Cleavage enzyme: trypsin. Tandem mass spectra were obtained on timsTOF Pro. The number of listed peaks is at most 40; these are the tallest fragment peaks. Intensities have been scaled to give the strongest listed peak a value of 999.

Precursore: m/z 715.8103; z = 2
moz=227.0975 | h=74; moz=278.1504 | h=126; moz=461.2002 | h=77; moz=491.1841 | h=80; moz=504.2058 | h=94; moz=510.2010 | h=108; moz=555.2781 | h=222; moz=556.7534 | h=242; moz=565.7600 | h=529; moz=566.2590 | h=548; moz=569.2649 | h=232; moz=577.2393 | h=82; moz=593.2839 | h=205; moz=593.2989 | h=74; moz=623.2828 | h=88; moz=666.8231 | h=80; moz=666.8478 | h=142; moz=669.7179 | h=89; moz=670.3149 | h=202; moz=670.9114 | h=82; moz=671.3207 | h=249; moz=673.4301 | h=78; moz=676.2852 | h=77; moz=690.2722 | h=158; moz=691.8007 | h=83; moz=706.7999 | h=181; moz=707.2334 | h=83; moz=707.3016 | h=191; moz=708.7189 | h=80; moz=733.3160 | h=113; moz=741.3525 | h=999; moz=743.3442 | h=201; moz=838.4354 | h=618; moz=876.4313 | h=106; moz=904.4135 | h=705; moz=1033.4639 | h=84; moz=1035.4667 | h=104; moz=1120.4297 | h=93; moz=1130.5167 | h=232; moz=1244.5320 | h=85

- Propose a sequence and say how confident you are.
  ADGGPEYATYQMK
Chance of being right: 99%

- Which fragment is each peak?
  278.1504 is y2, 461.2002 is internal PEYA, 556.7534 is y9-H2O++, 565.7600 is y9++, 566.2590 is y9++ M+1, 569.2649 is y4, 670.3149 is y5, 690.2722 is b7, 706.7999 is parent-H2O++, 707.3016 is parent-NH3++, 741.3525 is y6, 904.4135 is y7, 1033.4639 is y8, 1130.5167 is y9, 1244.5320 is y11

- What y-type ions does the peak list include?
  y2, y4, y5, y6, y7, y8, y9 and y11.

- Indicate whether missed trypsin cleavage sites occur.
  Count: 0.

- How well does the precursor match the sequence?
  Compared with the calculated m/z (715.8165), the error amounts to -8.6 ppm.

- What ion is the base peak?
  The peak at m/z 741.3525 is the ion y6, which here means the last 6 residues (ATYQMK), charge 1+.